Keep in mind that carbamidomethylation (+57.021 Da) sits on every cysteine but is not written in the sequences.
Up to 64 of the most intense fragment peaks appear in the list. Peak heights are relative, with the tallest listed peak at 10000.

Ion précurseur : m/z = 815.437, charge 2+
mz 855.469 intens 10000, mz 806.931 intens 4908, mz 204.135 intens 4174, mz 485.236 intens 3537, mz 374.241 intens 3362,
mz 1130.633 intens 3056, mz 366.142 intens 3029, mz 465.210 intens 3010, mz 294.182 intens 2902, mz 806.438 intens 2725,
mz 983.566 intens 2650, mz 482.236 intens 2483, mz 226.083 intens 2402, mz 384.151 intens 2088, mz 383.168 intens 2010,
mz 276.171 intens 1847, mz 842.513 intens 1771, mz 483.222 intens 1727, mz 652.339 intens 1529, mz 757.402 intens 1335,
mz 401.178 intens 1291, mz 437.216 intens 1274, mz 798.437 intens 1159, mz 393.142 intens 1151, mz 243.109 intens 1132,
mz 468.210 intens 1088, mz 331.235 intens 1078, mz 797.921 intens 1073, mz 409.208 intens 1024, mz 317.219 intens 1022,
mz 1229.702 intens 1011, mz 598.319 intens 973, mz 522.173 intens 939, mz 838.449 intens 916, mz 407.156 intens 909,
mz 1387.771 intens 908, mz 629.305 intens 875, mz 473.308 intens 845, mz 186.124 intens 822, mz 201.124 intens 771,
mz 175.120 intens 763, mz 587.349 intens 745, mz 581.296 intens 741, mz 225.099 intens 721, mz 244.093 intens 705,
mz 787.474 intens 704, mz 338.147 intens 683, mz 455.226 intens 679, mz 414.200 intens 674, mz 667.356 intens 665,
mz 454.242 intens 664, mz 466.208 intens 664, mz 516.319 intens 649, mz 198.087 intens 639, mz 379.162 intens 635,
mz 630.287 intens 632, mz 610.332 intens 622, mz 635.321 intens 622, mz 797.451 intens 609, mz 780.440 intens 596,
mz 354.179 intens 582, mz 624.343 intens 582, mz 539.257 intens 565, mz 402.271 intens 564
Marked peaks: 204.135 (y2+ +GK), 317.219 (y3+ +I), 374.241 (y4+ +G), 473.308 (y5+ +V), 587.349 (y6+ +N), 855.469 (y9+ +PGN), 983.566 (y10+ +K), 1130.633 (y11+ +F), 1229.702 (y12+ +V), 1387.771 (y14+ +GT), 243.109 (b2+ +QN), 401.178 (b4+ +GT), 186.124 (y2-H2O+), 838.449 (y9-NH3+), 225.099 (b2-H2O+), 226.083 (b2-NH3+), 383.168 (b4-H2O+), 384.151 (b4-NH3+), 482.236 (b5-H2O+), 483.222 (b5-NH3+), 629.305 (b6-H2O+), 630.287 (b6-NH3+), 757.402 (b7-H2O+), 806.438 (precursor-H2O++), 806.931 (precursor-NH3++), 201.124 (internal TV), 276.171 (internal FK), 539.257 (internal PGNNVG)
Possible sequences:
1. QNGTVFKPGNNVGIGK 0.90
Modifications: none
Calculated monoisotopic mass: 1628.8635 Da
Intensity explained: 59%
Backbone bonds with an ion: 10 of 15
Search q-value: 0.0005
Measured neutral mass: 1628.859 Da
Residues the ladder does not order: Q1-N2, G3-T4, P8-N10, G15-K16

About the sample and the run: Digest: trypsin. Mass spectrometer used: Q Exactive.